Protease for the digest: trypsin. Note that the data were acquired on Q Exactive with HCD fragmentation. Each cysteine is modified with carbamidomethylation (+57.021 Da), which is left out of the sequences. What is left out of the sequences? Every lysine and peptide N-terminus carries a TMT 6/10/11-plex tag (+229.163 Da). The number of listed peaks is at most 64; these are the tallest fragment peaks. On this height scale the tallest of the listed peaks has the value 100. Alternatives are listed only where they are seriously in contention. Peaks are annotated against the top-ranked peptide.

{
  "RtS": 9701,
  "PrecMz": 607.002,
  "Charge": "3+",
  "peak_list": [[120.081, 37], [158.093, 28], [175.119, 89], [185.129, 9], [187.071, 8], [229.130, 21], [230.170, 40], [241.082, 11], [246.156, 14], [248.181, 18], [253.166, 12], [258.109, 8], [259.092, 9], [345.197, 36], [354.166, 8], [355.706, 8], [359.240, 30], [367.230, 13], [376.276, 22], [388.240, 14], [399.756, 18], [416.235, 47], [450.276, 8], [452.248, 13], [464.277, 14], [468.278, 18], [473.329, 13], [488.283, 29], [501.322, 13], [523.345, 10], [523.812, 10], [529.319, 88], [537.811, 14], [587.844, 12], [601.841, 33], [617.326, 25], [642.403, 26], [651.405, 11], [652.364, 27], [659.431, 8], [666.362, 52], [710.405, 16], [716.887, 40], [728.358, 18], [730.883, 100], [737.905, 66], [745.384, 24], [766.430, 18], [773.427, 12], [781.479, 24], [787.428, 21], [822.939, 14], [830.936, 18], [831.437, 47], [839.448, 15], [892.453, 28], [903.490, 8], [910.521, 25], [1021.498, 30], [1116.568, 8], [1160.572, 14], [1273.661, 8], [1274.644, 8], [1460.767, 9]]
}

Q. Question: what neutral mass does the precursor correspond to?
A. Taking the proton mass 1.00728 off the m/z and then multiplying by 3 gives 1817.984 Da.

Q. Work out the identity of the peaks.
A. 120.081 immonium F | 158.093 y1-NH3 | 175.119 y1 | 185.129 int AL | 229.130 y2-NH3 | 230.170 intact tag | 241.082 int EE-H2O | 246.156 y2 | 258.109 int QE | 259.092 int EE | 345.197 b1 | 359.240 y3 | 388.240 a2 | 399.756 b5 2+ | 416.235 b2 | 464.277 b6 2+ | 488.283 y4 | 501.322 a3 | 529.319 b3 | 537.811 b7 2+ | 601.841 b8 2+ | 617.326 y5 | 642.403 b4 | 666.362 b9 2+ | 728.358 y6-NH3 | 730.883 b10 2+ | 737.905 y12 2+ | 745.384 y6 | 781.479 b5-NH3 | 787.428 b11 2+ | 822.939 b12 2+ | 892.453 y7 | 910.521 b6-NH3 | 1021.498 y8 | 1160.572 y9-NH3 | 1273.661 y10-NH3 | 1460.767 b10

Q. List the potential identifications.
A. DALLREFQEEIAR
Chance of being right: 0.99

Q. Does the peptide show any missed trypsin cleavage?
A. 1 left uncut: after R5.

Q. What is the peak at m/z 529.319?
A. The signal at m/z 529.319 corresponds to b3, namely the first 3 residues (DAL), charge 1+.

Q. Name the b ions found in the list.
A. b1, b2, b3, b4, b5, b6, b7, b8, b9, b10, b11 and b12.